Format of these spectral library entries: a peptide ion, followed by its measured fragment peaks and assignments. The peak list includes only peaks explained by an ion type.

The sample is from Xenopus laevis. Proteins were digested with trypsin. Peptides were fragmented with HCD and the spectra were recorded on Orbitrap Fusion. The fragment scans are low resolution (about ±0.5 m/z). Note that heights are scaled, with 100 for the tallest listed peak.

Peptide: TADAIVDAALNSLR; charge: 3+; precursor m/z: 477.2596
m/z=145.07 | I=43 | ion=a2
m/z=175.20 | I=32 | ion=y1
m/z=271.18 | I=15 | ion=y2-NH3
m/z=288.08 | I=38 | ion=b3 or y2
m/z=359.11 | I=43 | ion=b4
m/z=375.20 | I=26 | ion=y3
m/z=472.15 | I=47 | ion=b5
m/z=489.19 | I=100 | ion=y4
m/z=490.21 | I=39 | ion=y4+i
m/z=602.31 | I=74 | ion=y5
m/z=673.24 | I=43 | ion=y6
m/z=744.40 | I=11 | ion=y7
m/z=757.36 | I=11 | ion=b8
m/z=859.50 | I=41 | ion=y8
Estimated confidence: 99%

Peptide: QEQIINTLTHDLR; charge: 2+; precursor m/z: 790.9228
m/z=258.01 | I=40 | ion=b2
m/z=288.18 | I=65 | ion=y2
m/z=368.13 | I=29 | ion=b3-H2O
m/z=369.14 | I=53 | ion=b3-NH3
m/z=386.13 | I=38 | ion=b3
m/z=481.17 | I=27 | ion=b4-H2O
m/z=482.21 | I=33 | ion=b4-NH3
m/z=641.25 | I=46 | ion=y5
m/z=782.07 | I=100 | ion=precursor-H2O(2+)
m/z=855.52 | I=26 | ion=y7
m/z=922.38 | I=29 | ion=b8-H2O
m/z=969.48 | I=86 | ion=y8
m/z=970.46 | I=42 | ion=y8+i
m/z=1064.51 | I=32 | ion=y9-H2O
m/z=1082.49 | I=94 | ion=y9
m/z=1083.55 | I=49 | ion=y9+i
m/z=1195.63 | I=35 | ion=y10
m/z=1276.62 | I=24 | ion=b11-NH3
Estimated confidence: 99%

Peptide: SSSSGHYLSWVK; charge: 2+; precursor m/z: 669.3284
m/z=129.10 | I=63 | ion=y1-H2O
m/z=147.04 | I=100 | ion=a2 or y1
m/z=159.03 | I=40 | ion=imm W
m/z=175.18 | I=37 | ion=b2
m/z=244.16 | I=17 | ion=b3-H2O
m/z=246.18 | I=43 | ion=y2
m/z=466.63 | I=24 | ion=y7(2+)
m/z=495.39 | I=22 | ion=y8(2+)
m/z=519.28 | I=27 | ion=y4
m/z=582.41 | I=51 | ion=y10(2+)
m/z=625.87 | I=24 | ion=y11(2+)
m/z=632.29 | I=17 | ion=y5
m/z=660.50 | I=39 | ion=precursor-H2O(2+)
m/z=706.37 | I=15 | ion=b7
m/z=795.44 | I=25 | ion=y6
m/z=819.32 | I=34 | ion=b8
m/z=888.30 | I=30 | ion=b9-H2O
m/z=906.32 | I=34 | ion=b9
m/z=932.39 | I=18 | ion=y7
m/z=989.49 | I=21 | ion=y8
m/z=990.49 | I=15 | ion=y8+i
m/z=1076.61 | I=15 | ion=y9
m/z=1092.45 | I=21 | ion=b10
m/z=1093.51 | I=17 | ion=b10+i
m/z=1163.62 | I=15 | ion=y10
Estimated confidence: 99%

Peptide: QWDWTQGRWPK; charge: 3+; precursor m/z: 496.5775
m/z=129.11 | I=34 | ion=y1-H2O
m/z=130.05 | I=100 | ion=y1-NH3
m/z=159.05 | I=88 | ion=imm W
m/z=244.13 | I=32 | ion=y2
m/z=412.14 | I=24 | ion=b3-H2O or y3-H2O
m/z=436.90 | I=72 | ion=y7(2+)
m/z=490.74 | I=81 | ion=precursor-H2O(3+)
m/z=520.89 | I=44 | ion=b8-H2O(2+) or y8-H2O(2+)
m/z=529.95 | I=46 | ion=y8(2+) or b8(2+)
m/z=587.42 | I=71 | ion=y9(2+)
m/z=613.90 | I=16 | ion=b9-H2O(2+)
m/z=643.29 | I=60 | ion=y5
m/z=644.25 | I=26 | ion=y5+i
m/z=771.36 | I=40 | ion=y6
m/z=772.38 | I=22 | ion=y6+i
m/z=872.40 | I=47 | ion=y7
m/z=873.37 | I=21 | ion=y7+i
Estimated confidence: 99%